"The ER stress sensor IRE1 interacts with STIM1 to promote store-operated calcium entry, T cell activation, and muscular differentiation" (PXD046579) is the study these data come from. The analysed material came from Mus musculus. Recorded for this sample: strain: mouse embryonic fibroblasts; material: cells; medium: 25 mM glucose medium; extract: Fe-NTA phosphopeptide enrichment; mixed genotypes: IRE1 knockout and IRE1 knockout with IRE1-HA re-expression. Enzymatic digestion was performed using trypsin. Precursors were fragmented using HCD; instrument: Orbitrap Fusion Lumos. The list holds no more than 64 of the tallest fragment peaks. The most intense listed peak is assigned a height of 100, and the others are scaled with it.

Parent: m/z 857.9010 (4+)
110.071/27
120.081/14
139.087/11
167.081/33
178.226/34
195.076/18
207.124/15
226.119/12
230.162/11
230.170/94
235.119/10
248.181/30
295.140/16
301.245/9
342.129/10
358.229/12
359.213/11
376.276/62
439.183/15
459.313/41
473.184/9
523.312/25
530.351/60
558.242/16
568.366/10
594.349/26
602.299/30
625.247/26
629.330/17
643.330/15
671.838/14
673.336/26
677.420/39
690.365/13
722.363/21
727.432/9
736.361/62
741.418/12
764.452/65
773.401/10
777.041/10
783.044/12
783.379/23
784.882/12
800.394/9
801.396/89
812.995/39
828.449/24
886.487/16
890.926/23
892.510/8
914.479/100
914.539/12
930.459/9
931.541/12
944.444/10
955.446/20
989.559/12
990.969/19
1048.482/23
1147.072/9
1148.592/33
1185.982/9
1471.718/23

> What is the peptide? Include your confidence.
(+229.16)-ENEAQLPHHGEPPDEADLS(+79.97)PQSFAM(+15.99)K(+229.16)
Certainty: confident, 98%
Other candidates: none in contention

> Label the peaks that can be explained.
914.48 = b6, 230.17 = tag ion, 801.40 = b5, 764.45 = y5-64, 736.36 = b11(2+), 376.28 = y1, 530.35 = y3-64, 459.31 = y2-64, 677.42 = y4-64, 1148.59 = b8, 602.30 = b3, 110.07 = imm. H, 594.35 = y3, 673.34 = b4, 625.25 = internal PPDEAD, 523.31 = y2, 828.45 = y5, 890.93 = b14(2+), 1471.72 = b11, 1048.48 = b17(2+), 783.38 = b5-18, 955.45 = b15(2+), 990.97 = b16(2+), 886.49 = a6, 558.24 = internal PHHGE, 439.18 = internal EPPD, 643.33 = b9(2+), 207.12 = internal PH-28, 671.84 = b10(2+), 120.08 = imm. F, 741.42 = y4, 784.88 = b12(2+), 989.56 = y7-64, 226.12 = internal PQ, 359.21 = b1, 235.12 = internal PH, 342.13 = internal PDE, 773.40 = a5, 930.46 = y15-98(2+), 892.51 = y6-64

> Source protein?
5'-3' exoribonuclease 1 (Xrn1, P97789), residues 1364 to 1389.

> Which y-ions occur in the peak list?
y1, y2, y3, y4 and y5.

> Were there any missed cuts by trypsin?
Count: 0.

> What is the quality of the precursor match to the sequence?
Expected m/z 857.9022; deviation -1.4 ppm.